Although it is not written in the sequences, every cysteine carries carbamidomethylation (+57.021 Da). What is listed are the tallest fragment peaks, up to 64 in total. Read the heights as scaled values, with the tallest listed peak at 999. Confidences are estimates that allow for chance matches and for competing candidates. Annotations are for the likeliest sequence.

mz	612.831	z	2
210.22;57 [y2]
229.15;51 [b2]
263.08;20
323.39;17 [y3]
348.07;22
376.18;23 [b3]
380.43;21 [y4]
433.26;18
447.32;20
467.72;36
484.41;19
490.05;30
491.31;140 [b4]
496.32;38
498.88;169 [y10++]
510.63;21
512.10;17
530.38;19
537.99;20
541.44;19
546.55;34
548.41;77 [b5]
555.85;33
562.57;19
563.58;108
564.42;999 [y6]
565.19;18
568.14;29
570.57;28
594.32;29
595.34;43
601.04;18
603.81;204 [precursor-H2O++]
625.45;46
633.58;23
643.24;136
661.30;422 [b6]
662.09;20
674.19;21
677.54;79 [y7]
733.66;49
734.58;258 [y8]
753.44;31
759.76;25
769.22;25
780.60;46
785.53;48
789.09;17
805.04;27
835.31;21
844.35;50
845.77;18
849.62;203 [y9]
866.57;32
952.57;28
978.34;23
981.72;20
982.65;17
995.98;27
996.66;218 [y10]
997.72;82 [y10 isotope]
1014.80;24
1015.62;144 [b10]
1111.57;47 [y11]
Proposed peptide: LDFDGLPSGIGK[Label:13C(6)]
Reliability: 99%
Chemical formula: C49[13C]6H87N13O18
Theoretical neutral mass: 1223.6493 Da
Bond coverage: 9 of 11
Protein match: Protein flightless-1 homolog (Flii, Q9JJ28)
Protein's organism: Mus musculus
Measured neutral mass: 1223.647 Da
Residues the ladder does not order: P7-S8, G11-K12

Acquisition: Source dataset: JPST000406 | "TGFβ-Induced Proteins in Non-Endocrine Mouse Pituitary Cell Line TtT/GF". The origin of the sample is Mus musculus. Sample details: strain: TtT/GF; material: cultured cells; silac mix: vehicle (light) and TGFβ (heavy); fraction: fraction 2. Peptides were produced with trypsin as the protease. The mass spectrometer used for acquisition was LTQ Orbitrap. Fragment m/z values are accurate only to about 0.5.